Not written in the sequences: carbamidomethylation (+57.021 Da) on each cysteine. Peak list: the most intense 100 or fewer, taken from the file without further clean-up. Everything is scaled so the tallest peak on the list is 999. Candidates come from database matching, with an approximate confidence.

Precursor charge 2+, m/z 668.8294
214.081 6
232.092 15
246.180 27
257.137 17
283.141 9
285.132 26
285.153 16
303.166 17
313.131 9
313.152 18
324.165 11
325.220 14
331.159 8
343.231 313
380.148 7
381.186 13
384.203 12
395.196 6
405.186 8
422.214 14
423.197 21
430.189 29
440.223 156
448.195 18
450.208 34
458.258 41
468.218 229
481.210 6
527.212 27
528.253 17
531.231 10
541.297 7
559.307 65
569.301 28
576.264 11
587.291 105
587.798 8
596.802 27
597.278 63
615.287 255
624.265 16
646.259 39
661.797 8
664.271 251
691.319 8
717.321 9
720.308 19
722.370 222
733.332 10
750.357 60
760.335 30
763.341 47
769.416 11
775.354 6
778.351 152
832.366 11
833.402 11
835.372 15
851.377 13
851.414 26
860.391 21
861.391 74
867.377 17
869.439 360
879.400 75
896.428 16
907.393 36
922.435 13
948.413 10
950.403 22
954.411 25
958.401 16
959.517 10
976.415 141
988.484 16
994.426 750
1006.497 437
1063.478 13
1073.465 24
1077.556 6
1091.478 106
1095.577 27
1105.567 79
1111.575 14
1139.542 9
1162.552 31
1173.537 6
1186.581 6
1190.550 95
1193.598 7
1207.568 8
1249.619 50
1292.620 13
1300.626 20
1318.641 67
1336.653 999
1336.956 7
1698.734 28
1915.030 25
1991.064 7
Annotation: y2 246.180; y3 343.231; y4 458.258; y5 559.307; y6 722.370; y7 869.439; y8 1006.497; y9 1105.567; y10++ 596.802; y11 1249.619; b3 232.092; b4 331.159; b5 468.218; b6 615.287; b7 778.351; b8 879.400; b9 994.426; b10 1091.478; b11 1190.550; y3-H2O 325.220; y5-H2O 541.297; y8-H2O 988.484; b3-H2O 214.081; b4-H2O 313.152; b5-H2O 450.208; b6-H2O 597.278; b7-H2O 760.335; b8-H2O 861.391; b9-H2O 976.415; b10-H2O 1073.465; a4 303.166; a5 440.223; a6 587.291; a7 750.357; a10 1063.478; a11 1162.552; parent 1336.653; internal-HF-CO 257.137; internal-HF 285.132; internal-SVH 324.165; internal-GSVH 381.186; internal-VHF 384.203; internal-HFY 448.195; internal-FYTD 527.212
Likeliest peptide: SGSVHFYTDPVK
Conf.: high, 99%
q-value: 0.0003
Order taken from the database: none

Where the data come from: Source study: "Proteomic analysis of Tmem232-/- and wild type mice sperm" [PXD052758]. Sample: Mus musculus. Sample conditions: material: sperm from caudal epididymis; time: 8 weeks old; multiplexed genotypes: Tmem232 knockout and wild type. Digestion: trypsin. Acquisition instrument: timsTOF Pro. Multiply charged fragments may be listed at their singly charged m/z, since the data were charge-deconvoluted.